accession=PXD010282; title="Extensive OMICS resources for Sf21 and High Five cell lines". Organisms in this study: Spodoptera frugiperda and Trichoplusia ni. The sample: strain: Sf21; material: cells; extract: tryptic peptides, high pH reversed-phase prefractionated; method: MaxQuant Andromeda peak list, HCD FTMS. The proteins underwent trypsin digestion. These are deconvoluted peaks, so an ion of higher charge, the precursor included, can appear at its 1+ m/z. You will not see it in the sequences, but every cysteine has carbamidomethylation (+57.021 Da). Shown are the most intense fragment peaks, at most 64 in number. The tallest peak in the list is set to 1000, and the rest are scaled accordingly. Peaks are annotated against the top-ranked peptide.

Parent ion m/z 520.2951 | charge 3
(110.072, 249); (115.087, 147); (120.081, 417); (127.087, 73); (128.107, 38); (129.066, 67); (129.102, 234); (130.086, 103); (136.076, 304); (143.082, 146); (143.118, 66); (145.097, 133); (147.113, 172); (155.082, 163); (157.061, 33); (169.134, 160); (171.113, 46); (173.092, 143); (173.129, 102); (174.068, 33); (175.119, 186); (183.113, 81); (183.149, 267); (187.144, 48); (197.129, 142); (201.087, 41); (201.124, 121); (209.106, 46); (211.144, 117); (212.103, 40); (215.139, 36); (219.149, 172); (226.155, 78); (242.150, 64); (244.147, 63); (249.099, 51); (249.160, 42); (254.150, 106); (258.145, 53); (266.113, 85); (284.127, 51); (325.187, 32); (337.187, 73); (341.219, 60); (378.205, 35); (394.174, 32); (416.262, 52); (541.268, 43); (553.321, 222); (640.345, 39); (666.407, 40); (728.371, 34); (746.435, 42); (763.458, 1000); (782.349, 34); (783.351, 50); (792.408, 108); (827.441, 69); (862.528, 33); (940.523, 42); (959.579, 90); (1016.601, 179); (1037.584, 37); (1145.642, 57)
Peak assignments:
H immonium: 110.07
a2: 115.09
b2: 143.08
y1: 175.12
b3: 242.15
int. GPV: 254.15
b4-H2O: 325.19
y3: 416.26
y4: 553.32
y5: 666.41
y6-NH3: 746.44
y6: 763.46
y7: 862.53
y8: 959.58
y9: 1016.60
y10: 1145.64
Call: AAVTAEGPVPIHQLR
Assignment confidence: near certain, 99%
Calculated monoisotopic mass: 1557.8627 Da
Share of listed intensity explained: 37%
Order not fixed by the main ion series: T4-A5, Q13-L14